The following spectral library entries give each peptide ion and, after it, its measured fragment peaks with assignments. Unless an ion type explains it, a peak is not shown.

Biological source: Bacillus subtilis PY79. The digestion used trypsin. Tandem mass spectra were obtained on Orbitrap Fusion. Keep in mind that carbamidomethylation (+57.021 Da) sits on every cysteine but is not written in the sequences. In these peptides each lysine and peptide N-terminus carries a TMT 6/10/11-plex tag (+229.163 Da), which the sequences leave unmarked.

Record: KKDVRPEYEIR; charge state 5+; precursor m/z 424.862
112.087,58 <immonium R-NH3>;
136.076,422 <immonium Y>;
158.093,100 <y1-NH3>;
175.119,322 <y1>;
230.171,474 <tag ion>;
271.177,76 <y2-NH3>;
288.204,440 <y2>;
417.247,91 <y3>;
471.314,203 <b6+++>;
580.311,212 <y4>;
691.342,63 <y5-H2O>;
709.354,93 <y5>;
806.407,414 <y6>;
916.693,57 <a2>;
1059.716,999 <b3>;
1158.786,112 <b4>;
1297.859,360 <b5-NH3>;
1512.985,121 <a7>;
1516.839,53 <y10-NH3>;
1523.957,96 <b7-NH3>;
1540.981,178 <b7>;
2120.284,171 <precursor>
Confidence in the match: 0.99

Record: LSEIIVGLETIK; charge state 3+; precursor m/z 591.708
102.055,46 <immonium E>;
143.118,75 <int. GL-CO>;
171.113,37 <int. GL>;
230.171,359 <tag ion>;
243.135,37 <int. EI>;
315.260,33 <a1>;
343.256,89 <b1>;
376.277,999 <y1>;
489.362,331 <y2>;
531.336,32 <a3>;
559.331,457 <b3>;
644.420,95 <a4>;
672.415,941 <b4>;
701.442,106 <y4-H2O>;
719.451,224 <y4>;
757.505,45 <a5>;
785.499,799 <b5>;
832.535,41 <y5>;
871.543,67 <y6-H2O>;
884.569,226 <b6>;
889.558,146 <y6>;
941.590,476 <b7>;
988.630,50 <y7>;
1054.673,32 <b8>
Confidence in the match: 0.99

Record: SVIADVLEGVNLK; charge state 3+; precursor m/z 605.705
102.055,13 <immonium E>;
187.072,30 <int. AD>;
215.139,14 <int. LE-CO>;
230.171,94 <tag ion>;
243.134,38 <int. LE>;
271.141,14 <int. GVN>;
300.156,29 <int. IAD>;
317.203,23 <b1>;
376.277,279 <y1>;
388.277,15 <a2>;
416.272,87 <b2>;
489.361,150 <y2>;
501.361,12 <a3>;
529.356,132 <b3>;
586.378,73 <y3-NH3>;
600.394,105 <b4>;
603.404,305 <y3>;
700.429,10 <y11++>;
702.473,45 <y4>;
715.420,999 <b5>;
742.468,35 <y5-NH3>;
759.494,160 <y5>;
786.494,58 <a6>;
814.489,616 <b6>;
870.526,20 <y6-H2O>;
871.515,32 <y6-NH3>;
888.537,87 <y6>;
927.573,143 <b7>;
1001.620,15 <y7>;
1056.615,47 <b8>;
1095.626,10 <b9-H2O>;
1113.636,87 <b9>
Confidence in the match: 0.99

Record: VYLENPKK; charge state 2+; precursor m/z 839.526
230.171,999 <tag ion>;
301.245,333 <a1>;
329.240,431 <b1>;
376.277,205 <y1>;
455.319,70 <int. PK>;
464.309,79 <a2>;
492.304,437 <b2>;
577.395,58 <a3>;
605.389,186 <b3>;
651.897,35 <b7++>;
675.416,63 <y7++>;
706.438,80 <a4>;
733.538,67 <y2>;
734.432,340 <b4>;
820.481,43 <a5>;
830.590,840 <y3>;
831.020,27 <precursor-NH3++>;
848.475,314 <b5>;
927.607,63 <y4-NH3>;
944.633,498 <y4>;
945.527,35 <b6>;
1055.669,48 <y5-H2O>;
1073.676,213 <y5>;
1186.761,173 <y6>;
1274.792,27 <a7>;
1302.789,31 <b7>;
1349.826,303 <y7>
Confidence in the match: 0.99